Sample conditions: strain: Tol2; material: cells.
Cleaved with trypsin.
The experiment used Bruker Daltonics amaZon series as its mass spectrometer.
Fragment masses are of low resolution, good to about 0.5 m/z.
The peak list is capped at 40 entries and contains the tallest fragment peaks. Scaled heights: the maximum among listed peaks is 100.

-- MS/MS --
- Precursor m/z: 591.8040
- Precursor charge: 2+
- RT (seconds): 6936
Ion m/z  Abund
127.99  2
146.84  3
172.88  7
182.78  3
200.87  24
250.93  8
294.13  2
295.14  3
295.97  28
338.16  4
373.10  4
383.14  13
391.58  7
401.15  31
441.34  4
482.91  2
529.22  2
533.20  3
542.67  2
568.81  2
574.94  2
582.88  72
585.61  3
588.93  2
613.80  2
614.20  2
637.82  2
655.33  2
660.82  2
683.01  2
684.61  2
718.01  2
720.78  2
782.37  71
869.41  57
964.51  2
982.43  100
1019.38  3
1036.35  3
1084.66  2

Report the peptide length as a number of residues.
Its length is 10 residues.

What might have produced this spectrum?
VTLSPDEFFK
Conf.: 99%

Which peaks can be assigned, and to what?
y8 at 982.43; parent-18^2 at 582.88; y6 at 782.37; y7 at 869.41; b4 at 401.15; b3-18 at 295.97; b2 at 200.87; b4-18 at 383.14; a2 at 172.88; y6^2 at 391.58; y3 at 441.34; a4 at 373.10; y1 at 146.84; b9 at 1036.35; y9-18^2 at 533.20; y2 at 294.13; y8-18 at 964.51

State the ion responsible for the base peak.
It is y8 at m/z 982.43: the last 8 residues (LSPDEFFK), charge 1+.

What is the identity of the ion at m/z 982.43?
m/z 982.43 = y8; the last 8 residues (LSPDEFFK), charge 1+.